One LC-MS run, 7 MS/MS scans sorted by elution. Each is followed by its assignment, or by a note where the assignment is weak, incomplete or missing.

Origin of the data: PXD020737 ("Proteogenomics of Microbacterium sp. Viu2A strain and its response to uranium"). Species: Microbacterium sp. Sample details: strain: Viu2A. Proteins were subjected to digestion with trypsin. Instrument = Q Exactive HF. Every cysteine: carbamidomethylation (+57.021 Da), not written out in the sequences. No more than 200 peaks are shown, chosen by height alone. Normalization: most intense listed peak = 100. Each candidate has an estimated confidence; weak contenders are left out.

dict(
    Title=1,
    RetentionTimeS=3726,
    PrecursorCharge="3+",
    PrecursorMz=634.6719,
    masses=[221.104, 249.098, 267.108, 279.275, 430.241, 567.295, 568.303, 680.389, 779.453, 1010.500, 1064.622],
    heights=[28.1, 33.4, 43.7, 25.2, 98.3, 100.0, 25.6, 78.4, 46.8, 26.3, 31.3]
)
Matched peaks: y4 at 430.241, y5 at 567.295, y6 at 680.389, y7 at 779.453, b2 at 267.108, b2-H2O at 249.098, y5+i at 568.303
Best candidate: EHAM[Oxidation]GAIINGIVLHGPTR
ID confidence: leaning, 65%
Other possibilities: EHAM[Oxidation]GAILNGIVLHGPTR (doubtful, 20%)

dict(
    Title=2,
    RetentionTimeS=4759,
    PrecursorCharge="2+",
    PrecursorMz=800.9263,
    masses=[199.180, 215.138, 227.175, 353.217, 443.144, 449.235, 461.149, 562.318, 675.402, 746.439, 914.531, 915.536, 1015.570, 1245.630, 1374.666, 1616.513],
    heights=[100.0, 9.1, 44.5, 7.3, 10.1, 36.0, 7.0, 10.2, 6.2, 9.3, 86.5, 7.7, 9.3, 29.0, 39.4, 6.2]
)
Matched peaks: y5 at 449.235, y6 at 562.318, y7 at 675.402, y8 at 746.439, y10 at 914.531, y11 at 1015.570, y13 at 1245.630, y14 at 1374.666, b2 at 227.175, a2 at 199.180, int PAAL at 353.217, int EDDT at 461.149, y10+i at 915.536
Best candidate: IIEDDTPAALISGTGK
ID confidence: confident, 99%

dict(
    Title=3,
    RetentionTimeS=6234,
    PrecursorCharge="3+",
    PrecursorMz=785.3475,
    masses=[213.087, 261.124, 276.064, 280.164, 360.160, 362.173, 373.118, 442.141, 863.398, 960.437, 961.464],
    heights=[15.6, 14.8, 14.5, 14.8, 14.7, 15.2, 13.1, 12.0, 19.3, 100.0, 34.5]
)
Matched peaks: y8 at 863.398, y9 at 960.437, b2 at 276.064, b3 at 373.118, b4-H2O at 442.141, int DP at 213.087, int PY at 261.124, int PYT at 362.173
Best candidate: CDPSLPYTPDFTPPFEGGDNK
ID confidence: tentative, 60%

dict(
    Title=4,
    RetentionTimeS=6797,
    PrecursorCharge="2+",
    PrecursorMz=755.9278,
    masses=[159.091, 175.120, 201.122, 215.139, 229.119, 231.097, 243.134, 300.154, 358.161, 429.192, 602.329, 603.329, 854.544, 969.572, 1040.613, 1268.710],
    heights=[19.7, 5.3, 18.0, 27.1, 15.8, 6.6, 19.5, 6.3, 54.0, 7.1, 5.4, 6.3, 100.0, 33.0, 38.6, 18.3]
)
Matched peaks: y1 at 175.120, y8 at 854.544, y9 at 969.572, y10 at 1040.613, y12 at 1268.710, b2 at 243.134, b3 at 358.161, a2 at 215.139, int DL-CO at 201.122, int DL at 229.119, int DLA at 300.154
Best candidate: LEDLADPLTLALAR
ID confidence: fairly confident, 90%

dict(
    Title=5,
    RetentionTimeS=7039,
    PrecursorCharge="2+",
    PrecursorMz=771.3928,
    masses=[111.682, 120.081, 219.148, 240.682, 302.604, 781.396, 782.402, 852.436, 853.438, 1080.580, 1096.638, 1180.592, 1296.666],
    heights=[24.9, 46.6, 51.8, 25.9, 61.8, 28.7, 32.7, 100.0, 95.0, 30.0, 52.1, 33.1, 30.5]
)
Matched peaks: y7 at 781.396, y8 at 852.436, y11 at 1180.592, a2 at 219.148, immonium F at 120.081, y8+i at 853.438
Best candidate: VFDTNLAGMLFSAR
ID confidence: tentative, 60%

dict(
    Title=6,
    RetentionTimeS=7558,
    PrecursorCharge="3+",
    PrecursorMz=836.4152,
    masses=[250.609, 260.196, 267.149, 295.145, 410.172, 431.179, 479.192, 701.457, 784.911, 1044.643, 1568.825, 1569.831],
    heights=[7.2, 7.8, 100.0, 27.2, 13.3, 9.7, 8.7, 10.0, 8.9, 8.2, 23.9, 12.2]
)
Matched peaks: y2 at 260.196, y7 at 701.457, y14 at 1568.825, y14²⁺ at 784.911, b2 at 295.145, b3 at 410.172, b4-H2O at 479.192, a2 at 267.149, int DSID at 431.179, y14+i at 1569.831
Best candidate: FFDSIDDVPMHCITQGLGTILK
ID confidence: tentative, 60%

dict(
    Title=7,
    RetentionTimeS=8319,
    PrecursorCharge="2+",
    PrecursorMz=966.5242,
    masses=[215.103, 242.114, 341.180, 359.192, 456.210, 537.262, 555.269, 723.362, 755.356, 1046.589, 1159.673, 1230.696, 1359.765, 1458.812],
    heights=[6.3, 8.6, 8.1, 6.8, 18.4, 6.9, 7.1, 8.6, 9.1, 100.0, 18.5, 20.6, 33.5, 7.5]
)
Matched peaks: y7 at 723.362, y10 at 1046.589, y11 at 1159.673, y12 at 1230.696, y13 at 1359.765, y14 at 1458.812, b2 at 215.103, b5-H2O at 456.210, b6-H2O at 555.269, b8-H2O at 755.356, int VTGT at 359.192
Best candidate: DVTGTVEAIPLIASSIMSK
ID confidence: fairly confident, 90%